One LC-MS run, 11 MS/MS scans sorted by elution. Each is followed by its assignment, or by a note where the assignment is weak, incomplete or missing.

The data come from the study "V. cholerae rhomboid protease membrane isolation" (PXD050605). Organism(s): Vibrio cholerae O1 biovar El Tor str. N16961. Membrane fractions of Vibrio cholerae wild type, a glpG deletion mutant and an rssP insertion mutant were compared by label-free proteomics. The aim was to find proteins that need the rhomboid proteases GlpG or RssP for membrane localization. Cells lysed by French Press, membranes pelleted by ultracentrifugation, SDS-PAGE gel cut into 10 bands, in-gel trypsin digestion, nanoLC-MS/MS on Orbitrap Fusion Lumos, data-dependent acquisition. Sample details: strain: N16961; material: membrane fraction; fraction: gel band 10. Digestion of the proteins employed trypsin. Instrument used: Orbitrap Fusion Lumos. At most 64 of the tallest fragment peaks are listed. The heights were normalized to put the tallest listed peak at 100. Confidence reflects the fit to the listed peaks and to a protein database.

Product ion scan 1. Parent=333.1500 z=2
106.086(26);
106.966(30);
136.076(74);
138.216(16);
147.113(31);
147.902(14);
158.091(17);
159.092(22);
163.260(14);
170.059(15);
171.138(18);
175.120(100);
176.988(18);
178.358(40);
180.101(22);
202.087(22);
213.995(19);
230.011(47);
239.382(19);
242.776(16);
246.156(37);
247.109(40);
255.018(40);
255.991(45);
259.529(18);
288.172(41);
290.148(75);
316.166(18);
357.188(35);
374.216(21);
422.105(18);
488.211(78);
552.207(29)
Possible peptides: unknown

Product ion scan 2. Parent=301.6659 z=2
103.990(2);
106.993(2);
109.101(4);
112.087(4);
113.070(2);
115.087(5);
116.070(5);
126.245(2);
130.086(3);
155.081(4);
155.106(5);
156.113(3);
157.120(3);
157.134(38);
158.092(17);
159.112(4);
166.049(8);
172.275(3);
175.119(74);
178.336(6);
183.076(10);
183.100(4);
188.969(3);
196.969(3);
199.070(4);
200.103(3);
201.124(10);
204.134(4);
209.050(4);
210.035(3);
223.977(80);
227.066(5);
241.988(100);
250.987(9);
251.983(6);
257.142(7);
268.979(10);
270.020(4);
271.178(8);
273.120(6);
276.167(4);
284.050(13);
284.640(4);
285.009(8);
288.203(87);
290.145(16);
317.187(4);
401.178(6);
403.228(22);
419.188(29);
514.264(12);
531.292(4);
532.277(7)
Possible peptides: not identified

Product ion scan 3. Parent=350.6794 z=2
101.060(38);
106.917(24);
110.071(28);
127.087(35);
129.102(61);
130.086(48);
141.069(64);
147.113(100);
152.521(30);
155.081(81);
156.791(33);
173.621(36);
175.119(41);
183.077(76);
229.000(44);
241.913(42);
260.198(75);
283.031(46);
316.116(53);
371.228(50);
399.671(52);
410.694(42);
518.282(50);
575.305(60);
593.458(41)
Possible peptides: no reliable match

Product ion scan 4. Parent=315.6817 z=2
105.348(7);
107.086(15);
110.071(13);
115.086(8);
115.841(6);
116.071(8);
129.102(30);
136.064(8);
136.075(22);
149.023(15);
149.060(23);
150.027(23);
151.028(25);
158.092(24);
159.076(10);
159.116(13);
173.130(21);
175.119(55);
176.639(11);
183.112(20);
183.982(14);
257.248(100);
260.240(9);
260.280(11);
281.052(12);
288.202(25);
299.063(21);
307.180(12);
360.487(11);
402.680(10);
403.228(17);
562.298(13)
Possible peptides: no peptide assigned

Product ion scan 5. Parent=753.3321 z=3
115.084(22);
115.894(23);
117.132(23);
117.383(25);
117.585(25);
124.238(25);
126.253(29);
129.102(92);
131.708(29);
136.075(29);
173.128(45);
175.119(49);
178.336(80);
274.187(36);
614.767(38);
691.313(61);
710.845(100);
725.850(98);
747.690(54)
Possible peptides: none found

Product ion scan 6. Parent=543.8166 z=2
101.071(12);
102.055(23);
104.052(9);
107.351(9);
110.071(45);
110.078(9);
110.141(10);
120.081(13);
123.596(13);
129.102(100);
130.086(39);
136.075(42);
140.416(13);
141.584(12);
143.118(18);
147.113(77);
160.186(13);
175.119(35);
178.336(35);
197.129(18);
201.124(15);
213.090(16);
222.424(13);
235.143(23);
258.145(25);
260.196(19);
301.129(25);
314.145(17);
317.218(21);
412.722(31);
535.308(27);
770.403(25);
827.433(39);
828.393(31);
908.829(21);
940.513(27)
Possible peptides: unidentified

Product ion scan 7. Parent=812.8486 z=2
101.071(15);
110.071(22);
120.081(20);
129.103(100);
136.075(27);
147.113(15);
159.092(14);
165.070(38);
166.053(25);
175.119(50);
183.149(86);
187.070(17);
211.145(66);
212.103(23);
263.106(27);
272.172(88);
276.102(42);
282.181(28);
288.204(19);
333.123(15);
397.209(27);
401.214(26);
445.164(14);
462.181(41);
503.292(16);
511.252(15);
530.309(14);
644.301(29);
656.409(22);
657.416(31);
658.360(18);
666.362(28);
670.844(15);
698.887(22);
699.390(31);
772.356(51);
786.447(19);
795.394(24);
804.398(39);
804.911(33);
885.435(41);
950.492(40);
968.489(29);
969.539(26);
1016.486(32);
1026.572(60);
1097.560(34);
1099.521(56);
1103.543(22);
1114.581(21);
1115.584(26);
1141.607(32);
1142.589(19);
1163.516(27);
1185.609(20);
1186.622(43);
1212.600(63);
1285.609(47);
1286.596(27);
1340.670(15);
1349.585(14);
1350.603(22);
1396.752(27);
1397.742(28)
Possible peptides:
  M(ox)QWM(ox)MLQQDEPR, 95%
  M(ox)QWMM(ox)LQQDEPR, 5%
These differ only in where the modification sits.
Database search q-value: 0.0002
Fragment annotation (best match): y1 (175.119); y2 (272.172); y3 (401.214); y5 (644.301); y6 (772.356); y7 (885.435); y8 (1016.486); y9 (1163.516); y10 (1349.585); b2 (276.102); b3 (462.181); y9-CH4SO (1099.521); b2-CH4SO (212.103); Q immonium (101.071); W immonium (159.092)

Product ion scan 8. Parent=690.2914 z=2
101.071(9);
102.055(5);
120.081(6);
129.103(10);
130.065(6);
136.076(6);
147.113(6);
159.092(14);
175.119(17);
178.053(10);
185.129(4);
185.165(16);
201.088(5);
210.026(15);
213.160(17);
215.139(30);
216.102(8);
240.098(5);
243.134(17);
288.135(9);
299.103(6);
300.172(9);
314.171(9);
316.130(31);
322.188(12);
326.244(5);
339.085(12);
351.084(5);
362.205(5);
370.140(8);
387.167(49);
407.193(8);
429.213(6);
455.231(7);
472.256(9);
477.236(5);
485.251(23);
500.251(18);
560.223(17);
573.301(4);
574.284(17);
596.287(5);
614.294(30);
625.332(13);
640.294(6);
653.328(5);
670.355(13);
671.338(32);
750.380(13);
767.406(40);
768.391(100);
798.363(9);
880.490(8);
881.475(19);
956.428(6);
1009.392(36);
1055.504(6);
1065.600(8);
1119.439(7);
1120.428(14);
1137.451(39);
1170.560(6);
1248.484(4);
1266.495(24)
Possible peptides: not identified
Part of the spectrum fits: WEAILPPPNGTGK, 2+, precursor 690.37. Ions: y1 (147.113); b2 (316.130); y4 (362.205); b3 (387.167); b4 (500.251); y6 (573.301); y7 (670.355); y8 (767.406); y9 (880.490)

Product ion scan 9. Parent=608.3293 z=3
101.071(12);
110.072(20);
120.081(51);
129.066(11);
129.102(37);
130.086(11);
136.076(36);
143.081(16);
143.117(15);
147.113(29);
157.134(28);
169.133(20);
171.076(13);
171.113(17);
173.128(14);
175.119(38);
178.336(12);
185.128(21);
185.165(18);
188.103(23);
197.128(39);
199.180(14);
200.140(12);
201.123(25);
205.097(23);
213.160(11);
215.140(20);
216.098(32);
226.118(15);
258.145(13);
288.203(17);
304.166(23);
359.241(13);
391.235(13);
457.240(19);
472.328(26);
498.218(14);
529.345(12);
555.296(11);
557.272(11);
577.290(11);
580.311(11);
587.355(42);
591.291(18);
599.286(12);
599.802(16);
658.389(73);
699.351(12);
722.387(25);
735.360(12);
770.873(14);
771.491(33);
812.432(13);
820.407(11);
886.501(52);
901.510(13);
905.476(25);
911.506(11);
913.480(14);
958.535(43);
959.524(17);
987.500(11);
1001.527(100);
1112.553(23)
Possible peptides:
  HQIETLPVGQISEPFK, 40%
Fragment annotation: y1 (147.113); y3 (391.235); y8 (905.476); b6 (722.387); y1-H2O (129.102); y1-NH3 (130.086); y9-NH3 (987.500); b5-H2O (591.291); Q immonium (101.071); H immonium (110.072); F immonium (120.081)

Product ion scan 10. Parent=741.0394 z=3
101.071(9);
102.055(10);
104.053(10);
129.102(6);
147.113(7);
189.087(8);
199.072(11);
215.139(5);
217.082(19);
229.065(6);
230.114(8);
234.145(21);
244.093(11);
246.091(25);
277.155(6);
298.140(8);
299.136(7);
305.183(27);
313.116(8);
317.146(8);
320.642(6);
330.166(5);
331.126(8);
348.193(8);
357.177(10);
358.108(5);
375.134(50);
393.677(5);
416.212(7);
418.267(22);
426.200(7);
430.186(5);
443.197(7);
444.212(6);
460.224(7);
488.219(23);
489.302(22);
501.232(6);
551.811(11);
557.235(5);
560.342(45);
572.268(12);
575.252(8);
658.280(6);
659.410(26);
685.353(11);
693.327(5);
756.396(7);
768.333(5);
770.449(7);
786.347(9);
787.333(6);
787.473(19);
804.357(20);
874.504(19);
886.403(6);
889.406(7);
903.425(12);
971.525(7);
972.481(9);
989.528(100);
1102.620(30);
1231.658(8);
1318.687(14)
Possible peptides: no peptide assigned

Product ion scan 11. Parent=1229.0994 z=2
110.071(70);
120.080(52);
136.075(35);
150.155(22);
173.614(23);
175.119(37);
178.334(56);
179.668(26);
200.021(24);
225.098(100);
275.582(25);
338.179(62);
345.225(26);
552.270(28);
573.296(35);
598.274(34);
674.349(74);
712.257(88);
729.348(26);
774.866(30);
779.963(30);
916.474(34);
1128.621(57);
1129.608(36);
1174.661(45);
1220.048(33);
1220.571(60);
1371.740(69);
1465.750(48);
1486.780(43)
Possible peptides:
  HSIMENQMDGSVVLEITAETPR, 90%
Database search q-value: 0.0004
Fragment annotation: y1 (175.119); y5 (573.296); y6 (674.349); y8 (916.474); y10 (1128.621); y13 (1371.740); y14 (1486.780); b2 (225.098); b3 (338.179); b5 (598.274); parent-NH3(2+) (1220.571); H immonium (110.071)